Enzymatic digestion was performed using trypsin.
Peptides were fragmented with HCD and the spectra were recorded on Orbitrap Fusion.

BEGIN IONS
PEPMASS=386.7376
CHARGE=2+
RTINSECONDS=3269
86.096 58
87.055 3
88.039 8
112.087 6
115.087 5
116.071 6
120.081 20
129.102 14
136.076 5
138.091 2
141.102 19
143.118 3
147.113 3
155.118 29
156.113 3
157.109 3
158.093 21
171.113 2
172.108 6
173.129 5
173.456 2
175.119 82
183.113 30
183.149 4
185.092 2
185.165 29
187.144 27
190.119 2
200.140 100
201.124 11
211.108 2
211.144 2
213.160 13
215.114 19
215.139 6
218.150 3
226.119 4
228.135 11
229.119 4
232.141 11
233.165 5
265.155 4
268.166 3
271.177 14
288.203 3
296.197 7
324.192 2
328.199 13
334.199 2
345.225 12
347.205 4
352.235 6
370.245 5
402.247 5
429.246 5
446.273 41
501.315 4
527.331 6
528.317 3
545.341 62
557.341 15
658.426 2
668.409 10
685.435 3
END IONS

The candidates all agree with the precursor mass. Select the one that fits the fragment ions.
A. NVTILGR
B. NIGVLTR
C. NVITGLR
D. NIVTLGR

Result: D, NIVTLGR. Number of matched b and y ions: 4 for A, 4 for B, 5 for C and 7 for D.

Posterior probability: 99%
Peak labels: 200.140 -> a2, 175.119 -> y1, 545.341 -> y5, 86.096 -> Imm-L/I, 446.273 -> y4, 183.113 -> int. VT-H2O, 185.165 -> int. IV-CO, 187.144 -> int. TL-CO, 158.093 -> y1-NH3, 215.114 -> y2-NH3, 213.160 -> int. IV, 328.199 -> y3-NH3, 345.225 -> y3, 201.124 -> int. VT, 232.141 -> y2, 228.135 -> b2, 215.139 -> int. TL, 527.331 -> y5-H2O, 112.087 -> Imm-R-NH3, 173.129 -> int. VT-CO, 429.246 -> y4-NH3, 528.317 -> y5-NH3, 87.055 -> a1, 143.118 -> int. LG-CO, 157.109 -> y1-H2O, 171.113 -> int. LG, 211.108 -> b2-NH3, 658.426 -> y6